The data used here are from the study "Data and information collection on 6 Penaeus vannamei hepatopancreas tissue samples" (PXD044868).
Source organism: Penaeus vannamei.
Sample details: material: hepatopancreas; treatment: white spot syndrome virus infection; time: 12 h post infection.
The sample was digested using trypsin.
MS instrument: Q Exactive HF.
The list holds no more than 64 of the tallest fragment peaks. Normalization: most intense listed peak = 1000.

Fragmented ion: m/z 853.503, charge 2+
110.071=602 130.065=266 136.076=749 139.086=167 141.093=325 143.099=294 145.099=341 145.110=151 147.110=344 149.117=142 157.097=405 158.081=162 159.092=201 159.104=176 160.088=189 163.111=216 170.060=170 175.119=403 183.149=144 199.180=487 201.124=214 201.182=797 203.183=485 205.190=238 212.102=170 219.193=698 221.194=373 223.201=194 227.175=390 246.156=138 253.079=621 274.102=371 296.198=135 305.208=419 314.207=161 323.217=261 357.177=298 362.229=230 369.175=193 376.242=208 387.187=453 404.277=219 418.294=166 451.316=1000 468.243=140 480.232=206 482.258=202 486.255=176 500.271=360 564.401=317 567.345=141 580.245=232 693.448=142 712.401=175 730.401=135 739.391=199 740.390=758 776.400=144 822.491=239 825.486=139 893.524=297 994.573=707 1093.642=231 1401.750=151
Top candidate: ILSADLVTAEELK[iTRAQ8plex]
Confidence: high
Modified residues: an iTRAQ 8-plex tag on K13 | Chemical formula: C69[13C]7H132N17[15N]O25 | Theoretical neutral mass: 1704.9816 Da | Intensity explained: 28% | Bond coverage: 10 of 12 | Protein match: Pyruvate dehydrogenase E1 component subunit alpha (C7M84_005496, A0A3R7SUP0) | Location: 327-339 | Order not shown by the fragments: A4-D5
Fragment matches: 451.316: y1, 994.573: y6, 199.180: a2, 387.187: int(LSAD), 227.175: b2, 274.102: int(SAD), 500.271: b5, 564.401: y2, 893.524: y5, 822.491: y4, 1093.642: y7, 482.258: b5-H2O, 314.207: b3, 693.448: y3, 296.198: b3-H2O